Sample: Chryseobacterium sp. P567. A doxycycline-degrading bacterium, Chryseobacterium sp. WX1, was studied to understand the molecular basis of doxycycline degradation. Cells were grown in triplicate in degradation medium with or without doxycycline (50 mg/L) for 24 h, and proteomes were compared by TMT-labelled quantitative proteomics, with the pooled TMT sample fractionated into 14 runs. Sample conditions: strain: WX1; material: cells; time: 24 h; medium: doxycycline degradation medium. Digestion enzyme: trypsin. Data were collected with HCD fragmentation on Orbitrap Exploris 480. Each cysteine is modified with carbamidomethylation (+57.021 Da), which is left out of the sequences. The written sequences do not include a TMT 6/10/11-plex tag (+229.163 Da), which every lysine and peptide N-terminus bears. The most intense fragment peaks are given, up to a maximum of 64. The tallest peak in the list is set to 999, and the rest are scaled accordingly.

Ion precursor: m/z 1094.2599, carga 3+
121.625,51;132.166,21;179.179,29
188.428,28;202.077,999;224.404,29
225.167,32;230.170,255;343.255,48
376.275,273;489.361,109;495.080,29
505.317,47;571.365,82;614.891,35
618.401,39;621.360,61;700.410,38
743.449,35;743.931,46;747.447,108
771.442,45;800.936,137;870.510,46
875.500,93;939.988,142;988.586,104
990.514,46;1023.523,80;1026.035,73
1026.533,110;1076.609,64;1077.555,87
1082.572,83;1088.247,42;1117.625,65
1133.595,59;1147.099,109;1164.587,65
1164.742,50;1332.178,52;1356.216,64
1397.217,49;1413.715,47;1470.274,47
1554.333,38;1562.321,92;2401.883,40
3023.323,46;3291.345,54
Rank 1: LLDEAVKEEDYDTALEIQEEIK (99%)
Elemental formula: C137[13C]12H241N28[15N]3O50 | Precursor mass error: -0.1 ppm | Bonds covered: 16 of 21 | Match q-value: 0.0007 | Measured neutral mass: 3279.758 Da | Order not shown by the fragments: L2-D3, K7-D10, Y11-D12
Assigned peaks:
y(1)+	376.275
y(2)+	489.361
y(3)+	618.401
y(4)+	747.447
y(5)+	875.500
y(6)+	988.586
y(7)+	1117.625
b(1)+	343.255
b(3)+	571.365
b(4)+	700.410
b(5)+	771.442
b(6)+	870.510
b(10)++	800.936
b(12)++	939.988
b(13)++	990.514
b(14)++	1026.035
b(15)++	1082.572
b(16)++	1147.099
b(19)++	1332.178
a(5)+	743.449
precursor-H2O+++	1088.247
tag ion	230.170
b(14)++ 13C	1026.533